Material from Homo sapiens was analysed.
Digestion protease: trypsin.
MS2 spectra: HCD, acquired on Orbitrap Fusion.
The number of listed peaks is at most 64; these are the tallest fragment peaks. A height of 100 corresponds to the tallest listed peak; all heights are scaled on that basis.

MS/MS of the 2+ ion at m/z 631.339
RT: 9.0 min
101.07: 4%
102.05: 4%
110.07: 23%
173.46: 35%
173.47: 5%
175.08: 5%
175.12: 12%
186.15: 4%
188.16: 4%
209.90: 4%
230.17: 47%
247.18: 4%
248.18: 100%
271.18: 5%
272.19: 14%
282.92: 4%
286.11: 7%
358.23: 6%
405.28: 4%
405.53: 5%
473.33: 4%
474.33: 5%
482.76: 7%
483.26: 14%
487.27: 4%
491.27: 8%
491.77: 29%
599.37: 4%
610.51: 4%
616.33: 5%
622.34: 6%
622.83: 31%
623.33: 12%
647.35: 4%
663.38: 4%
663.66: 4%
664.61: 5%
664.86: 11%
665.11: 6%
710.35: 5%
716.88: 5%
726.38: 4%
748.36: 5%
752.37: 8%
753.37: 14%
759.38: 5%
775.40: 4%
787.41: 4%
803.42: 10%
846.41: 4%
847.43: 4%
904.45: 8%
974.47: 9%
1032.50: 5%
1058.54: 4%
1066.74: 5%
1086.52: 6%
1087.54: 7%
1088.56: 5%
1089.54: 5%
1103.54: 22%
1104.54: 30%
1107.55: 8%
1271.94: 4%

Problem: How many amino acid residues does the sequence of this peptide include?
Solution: Length: 9 residues.

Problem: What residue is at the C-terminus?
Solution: Arginine [R].

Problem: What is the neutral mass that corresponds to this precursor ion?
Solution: M = (m/z − 1.00728) × 2 = 1260.663 Da.

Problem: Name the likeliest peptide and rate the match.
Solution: (tmt)-QEQGSSQIR [firm]

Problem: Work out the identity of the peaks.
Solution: 101.07 (imm Q); 102.05 (imm E); 175.12 (y1); 230.17 (tag ion); 271.18 (y2-NH3); 358.23 (b1); 487.27 (b2); 622.34 (parent-H2O++); 647.35 (y6); 759.38 (b5); 775.40 (y7); 846.41 (b6); 904.45 (y8); 974.47 (b7)

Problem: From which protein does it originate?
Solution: Ral GTPase-activating protein subunit beta (RALGAPB, Q86X10), residues 131 to 139.